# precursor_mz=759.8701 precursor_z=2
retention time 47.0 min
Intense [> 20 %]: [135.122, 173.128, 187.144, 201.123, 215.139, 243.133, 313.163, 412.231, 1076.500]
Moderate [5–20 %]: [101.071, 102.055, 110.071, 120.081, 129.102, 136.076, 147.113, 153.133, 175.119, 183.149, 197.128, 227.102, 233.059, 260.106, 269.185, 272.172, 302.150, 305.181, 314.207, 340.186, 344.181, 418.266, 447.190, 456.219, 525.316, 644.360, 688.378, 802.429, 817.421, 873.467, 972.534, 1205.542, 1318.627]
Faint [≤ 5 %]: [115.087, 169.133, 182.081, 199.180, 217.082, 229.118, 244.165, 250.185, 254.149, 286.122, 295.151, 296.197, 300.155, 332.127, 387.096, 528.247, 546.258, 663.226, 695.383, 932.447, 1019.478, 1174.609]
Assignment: SILEGSDEYLVC[+57.0215]K[+6.0201] - good
PTMs: carbamidomethylation on C12 and a heavy SILAC label on K13; Calculated monoisotopic mass: 1517.7379 Da; Error: -8.1 ppm; Matched intensity: 60%; Observed mass: 1517.726 Da; Residues the ladder does not order: S1-I2
Assigned peaks: 173.128: a2; 201.123: b2; 215.139: int. LE-CO; 313.163: y2; 1076.500: y9; 243.133: int. LE; 412.231: y3; 135.122: y1-H2O; 314.207: b3; 525.316: y4; 136.076: imm(Y); 1205.542: y10; 688.378: y5; 153.133: y1; 102.055: imm(E); 1318.627: y11; 817.421: y6; 260.106: int. VC[+57.0215]; 932.447: y7; 300.155: int. LEG; 1019.478: y8; 296.197: b3-H2O; 295.151: y2-H2O

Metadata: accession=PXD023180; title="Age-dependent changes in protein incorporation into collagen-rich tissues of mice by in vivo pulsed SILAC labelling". Source organism: Mus musculus. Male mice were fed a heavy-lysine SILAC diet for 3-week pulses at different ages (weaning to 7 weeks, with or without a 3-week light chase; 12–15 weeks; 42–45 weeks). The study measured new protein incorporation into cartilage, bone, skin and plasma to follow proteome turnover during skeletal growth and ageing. Sample details: treatment: pulsed SILAC heavy lysine diet. The protease here was trypsin. Spectra were acquired by HCD fragmentation.